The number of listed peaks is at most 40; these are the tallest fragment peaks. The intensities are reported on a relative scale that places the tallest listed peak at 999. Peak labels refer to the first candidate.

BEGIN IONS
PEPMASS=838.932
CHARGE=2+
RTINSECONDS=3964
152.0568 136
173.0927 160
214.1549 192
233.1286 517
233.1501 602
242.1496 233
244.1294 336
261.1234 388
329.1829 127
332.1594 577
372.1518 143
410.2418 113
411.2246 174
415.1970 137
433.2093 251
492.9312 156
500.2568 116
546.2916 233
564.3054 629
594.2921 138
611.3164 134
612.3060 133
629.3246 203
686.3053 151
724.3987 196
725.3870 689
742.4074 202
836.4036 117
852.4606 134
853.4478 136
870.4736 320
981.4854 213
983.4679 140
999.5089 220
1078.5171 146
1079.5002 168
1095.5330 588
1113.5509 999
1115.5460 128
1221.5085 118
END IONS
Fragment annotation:
- 233.1501: y2 +TL
- 564.3054: y5 +PYA
- 242.1496: b2 +QL
- 329.1829: b3 +S
- 629.3246: b6 +VSN
- 742.4074: b7 +L
- 870.4736: b8 +Q
- 999.5089: b9 +E
- 1113.5509: b10 +N
- 546.2916: y5-H2O
- 410.2418: b4-H2O
- 411.2246: b4-NH3
- 611.3164: b6-H2O
- 724.3987: b7-H2O
- 725.3870: b7-NH3
- 852.4606: b8-H2O
- 853.4478: b8-NH3
- 1095.5330: b10-H2O
- 214.1549: a2
- 173.0927: int(AT)
- 233.1286: int(PY-CO)
- 261.1234: int(PY)
- 332.1594: int(PYA)
- 372.1518: int(QEN)
- 433.2093: int(PYAT)
Best hit: QLSVSNLQENPYATL (99%)
Elemental formula: C73H117N19O26
Backbone bonds with an ion: 8 of 14
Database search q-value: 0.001
Protein: Protein CREG1 (CREG1, O75629)
Taxon: Homo sapiens
Measured neutral mass: 1675.849 Da

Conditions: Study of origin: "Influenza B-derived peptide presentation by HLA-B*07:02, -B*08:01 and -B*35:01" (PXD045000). The biological source of the sample is Homo sapiens. Sample conditions: strain: C1R.B*35:01; material: B-lymphoblastoid cells; genotype: transfected with HLA-B*35:01; treatment: uninfected; extract: HLA class I peptides immunopurified with W6/32 antibody; fraction: pool 3. No digest: the peptides were measured without adding a protease. Spectra from Q Exactive.